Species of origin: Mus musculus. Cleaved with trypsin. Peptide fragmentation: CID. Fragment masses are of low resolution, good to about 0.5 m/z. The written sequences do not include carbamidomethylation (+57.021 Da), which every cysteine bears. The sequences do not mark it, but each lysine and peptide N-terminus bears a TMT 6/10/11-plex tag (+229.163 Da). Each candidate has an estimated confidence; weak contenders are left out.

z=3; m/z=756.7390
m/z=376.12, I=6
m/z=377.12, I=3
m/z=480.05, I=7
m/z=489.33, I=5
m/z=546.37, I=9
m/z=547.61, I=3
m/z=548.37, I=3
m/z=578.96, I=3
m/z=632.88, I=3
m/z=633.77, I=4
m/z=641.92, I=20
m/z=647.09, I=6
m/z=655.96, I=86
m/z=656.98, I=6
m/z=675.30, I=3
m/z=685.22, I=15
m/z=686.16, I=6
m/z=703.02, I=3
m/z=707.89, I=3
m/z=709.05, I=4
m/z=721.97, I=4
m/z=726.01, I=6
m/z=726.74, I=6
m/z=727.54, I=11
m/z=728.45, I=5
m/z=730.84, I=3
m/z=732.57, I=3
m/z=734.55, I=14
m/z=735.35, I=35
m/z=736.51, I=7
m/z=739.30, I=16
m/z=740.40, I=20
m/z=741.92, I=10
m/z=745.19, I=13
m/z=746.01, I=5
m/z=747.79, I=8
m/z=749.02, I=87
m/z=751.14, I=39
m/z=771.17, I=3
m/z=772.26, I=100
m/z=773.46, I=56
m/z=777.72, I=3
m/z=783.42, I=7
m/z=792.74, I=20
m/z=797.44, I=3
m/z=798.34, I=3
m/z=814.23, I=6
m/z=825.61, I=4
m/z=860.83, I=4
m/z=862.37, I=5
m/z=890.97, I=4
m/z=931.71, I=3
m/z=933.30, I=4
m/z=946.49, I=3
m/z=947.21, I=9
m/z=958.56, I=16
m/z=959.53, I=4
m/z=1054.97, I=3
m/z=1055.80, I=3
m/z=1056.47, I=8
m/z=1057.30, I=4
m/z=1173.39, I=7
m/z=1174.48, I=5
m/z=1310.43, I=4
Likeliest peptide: NLIDESGTNHWPEGLK
Certainty: 99%
Modifications: only the fixed ones; Chemical formula: C95[13C]8H160N24[15N]2O31; Error: -0.0 ppm; Explained intensity: 57%; Cleavages seen: 8 of 15; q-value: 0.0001; From protein: Ran-binding protein 6 (Ranbp6, Q8BIV3); Position in protein: 127-142; Measured neutral mass: 2267.195 Da; Residues the ladder does not order: N1-D4, S6-N9, H10-W11
Annotation: 376.12 y1+ | 489.33 y2+ | 546.37 y3+ | 655.96 y9++ or b10++ | 675.30 y4+ | 685.22 b4+ | 686.16 b4+ isotope | 727.54 y11++ | 749.02 b11++ | 772.26 y5+ | 773.46 y5+ isotope | 792.74 y12++ | 814.23 b5+ | 947.21 b15++ | 958.56 y6+ or b7+ | 1173.39 b9+ | 1174.48 b9+ isotope